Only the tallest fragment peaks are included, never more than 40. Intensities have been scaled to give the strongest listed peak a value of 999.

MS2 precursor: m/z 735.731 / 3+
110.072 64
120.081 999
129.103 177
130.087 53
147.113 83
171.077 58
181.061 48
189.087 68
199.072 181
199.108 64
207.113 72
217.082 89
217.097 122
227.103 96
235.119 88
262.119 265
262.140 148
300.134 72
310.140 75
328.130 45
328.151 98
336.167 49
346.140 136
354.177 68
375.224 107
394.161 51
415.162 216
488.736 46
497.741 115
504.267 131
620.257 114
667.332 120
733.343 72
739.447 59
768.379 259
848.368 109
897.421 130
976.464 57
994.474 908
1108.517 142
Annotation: 354.177 -> y3+, 739.447 -> b7+, 336.167 -> y3-H2O+, 110.072 -> H immonium, 120.081 -> F immonium
Leading candidate: KLQQGIAPSGPAGELKFEPHT [tentative, 60%]
Neutral mass: 2204.171 Da

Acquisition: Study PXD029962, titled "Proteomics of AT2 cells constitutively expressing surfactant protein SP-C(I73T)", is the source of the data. The origin of the sample is Mus musculus. Sample conditions: strain: C57BL/6J; material: isolated lung alveolar type 2 cells; genotype: Sftpc I73T knock-in (I73T/CreERT). Digested with trypsin. Instrument: Q Exactive HF; fragmentation: HCD.